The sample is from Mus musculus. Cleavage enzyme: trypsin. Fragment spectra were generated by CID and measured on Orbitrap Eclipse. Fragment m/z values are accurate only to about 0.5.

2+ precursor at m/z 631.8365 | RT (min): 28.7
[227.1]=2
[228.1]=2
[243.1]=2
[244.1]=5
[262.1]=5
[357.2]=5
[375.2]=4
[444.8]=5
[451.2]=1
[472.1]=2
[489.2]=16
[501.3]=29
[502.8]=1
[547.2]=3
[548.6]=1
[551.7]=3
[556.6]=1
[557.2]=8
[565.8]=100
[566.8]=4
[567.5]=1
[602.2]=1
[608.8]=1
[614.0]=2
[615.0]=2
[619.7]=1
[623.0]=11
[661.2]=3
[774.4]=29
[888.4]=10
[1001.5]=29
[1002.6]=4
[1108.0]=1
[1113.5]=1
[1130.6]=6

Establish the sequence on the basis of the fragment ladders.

The precursor has m/z 631.8365 and charge 2+, which gives a neutral mass of 1261.658 Da.

y series, C-terminal end first, starting from the mass of water plus a proton (19.018):
y2 262.1: +243.1 = a gap consistent with D + Q, or E + N, or G + W, or R + S
y3 375.2: +113.1 = L/I
y4 489.2: +114.0 = N
MH+ - last y ion: 773.5 = residues left unassigned

b ions: N-terminus first, starting mass one proton (1.007):
b2 547.2: +546.2 = a gap consistent with E + L/I, or N + Q, after taking off the terminal +304.21
b3 661.2: +114.0 = N
b4 774.4: +113.2 = L/I
b5 888.4: +114.0 = N
b6 1001.5: +113.1 = L/I
b7 1130.6: +129.1 = E
From the final b ion to the whole peptide (MH+ minus water): 114.1 = N

Combined: [gap 546.2]NLNLEN. These steps give only the mass of each gap. L is written for L/I.

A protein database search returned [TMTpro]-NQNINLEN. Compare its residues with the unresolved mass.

546.2 = [TMTpro]-NQ (calculated 546.309)
Calculated mass 1261.659 Da; observed 1261.658 Da.

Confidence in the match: 99%
Fragment assignments:
b6 1001.5
b4 774.4
y4 489.2
p-H2O++ 623.0
b5 888.4
b7 1130.6
y2 262.1
y2-H2O 244.1
y3-H2O 357.2
b6 13C 1002.6
y3 375.2
b2 547.2
b3 661.2
y4-NH3 472.1